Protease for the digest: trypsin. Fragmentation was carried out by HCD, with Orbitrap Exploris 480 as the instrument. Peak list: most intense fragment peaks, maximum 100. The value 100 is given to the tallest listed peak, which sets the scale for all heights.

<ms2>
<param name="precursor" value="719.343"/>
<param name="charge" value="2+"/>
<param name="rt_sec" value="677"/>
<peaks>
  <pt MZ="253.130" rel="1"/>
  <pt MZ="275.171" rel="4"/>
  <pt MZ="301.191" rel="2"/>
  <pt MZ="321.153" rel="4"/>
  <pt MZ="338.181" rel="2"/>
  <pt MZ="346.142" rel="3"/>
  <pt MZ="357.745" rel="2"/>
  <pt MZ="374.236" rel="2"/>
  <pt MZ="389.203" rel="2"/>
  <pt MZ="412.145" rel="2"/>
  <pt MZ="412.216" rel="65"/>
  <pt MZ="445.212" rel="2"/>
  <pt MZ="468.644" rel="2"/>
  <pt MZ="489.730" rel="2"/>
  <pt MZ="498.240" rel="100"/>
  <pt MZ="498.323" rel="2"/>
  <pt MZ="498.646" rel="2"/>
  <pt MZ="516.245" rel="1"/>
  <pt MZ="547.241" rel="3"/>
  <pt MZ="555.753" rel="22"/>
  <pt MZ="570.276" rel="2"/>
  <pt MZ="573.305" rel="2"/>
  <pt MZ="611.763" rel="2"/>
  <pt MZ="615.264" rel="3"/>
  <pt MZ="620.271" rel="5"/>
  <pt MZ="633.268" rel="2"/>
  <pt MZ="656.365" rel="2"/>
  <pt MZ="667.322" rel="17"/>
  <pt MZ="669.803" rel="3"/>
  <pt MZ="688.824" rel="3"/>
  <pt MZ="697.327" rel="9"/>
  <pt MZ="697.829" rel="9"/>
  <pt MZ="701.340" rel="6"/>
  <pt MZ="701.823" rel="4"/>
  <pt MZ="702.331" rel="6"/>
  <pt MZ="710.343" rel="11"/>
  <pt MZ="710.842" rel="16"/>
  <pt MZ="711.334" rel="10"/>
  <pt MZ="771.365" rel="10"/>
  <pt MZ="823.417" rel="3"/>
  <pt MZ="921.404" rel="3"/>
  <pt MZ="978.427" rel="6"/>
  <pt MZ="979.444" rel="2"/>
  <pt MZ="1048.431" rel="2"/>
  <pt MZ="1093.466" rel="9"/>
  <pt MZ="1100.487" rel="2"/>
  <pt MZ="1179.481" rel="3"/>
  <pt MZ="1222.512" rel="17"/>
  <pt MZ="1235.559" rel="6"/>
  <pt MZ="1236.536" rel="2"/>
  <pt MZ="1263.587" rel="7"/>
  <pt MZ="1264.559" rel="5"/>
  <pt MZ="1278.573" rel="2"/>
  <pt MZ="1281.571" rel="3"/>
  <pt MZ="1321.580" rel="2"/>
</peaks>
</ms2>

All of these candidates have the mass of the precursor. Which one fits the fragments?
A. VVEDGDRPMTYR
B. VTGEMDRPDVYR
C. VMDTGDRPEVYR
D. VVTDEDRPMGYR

The answer is A, VVEDGDRPMTYR.

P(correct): 99%
Identified fragments: 338.18 y2+, 570.28 y4+, 667.32 y5+, 823.42 y6+, 412.22 y6++, 498.24 y8++, 555.75 y9++, 620.27 y10++, 669.80 y11++, 615.26 b6+, 771.37 b7+, 1100.49 b10+, 1263.59 b11+, 321.15 y2-NH3+, 978.43 y8-NH3+, 489.73 y8-NH3++, 1093.47 y9-NH3+, 547.24 y9-NH3++, 1222.51 y10-NH3+, 611.76 y10-NH3++, 1321.58 y11-NH3+, 710.34 precursor-H2O++, 710.84 precursor-NH3++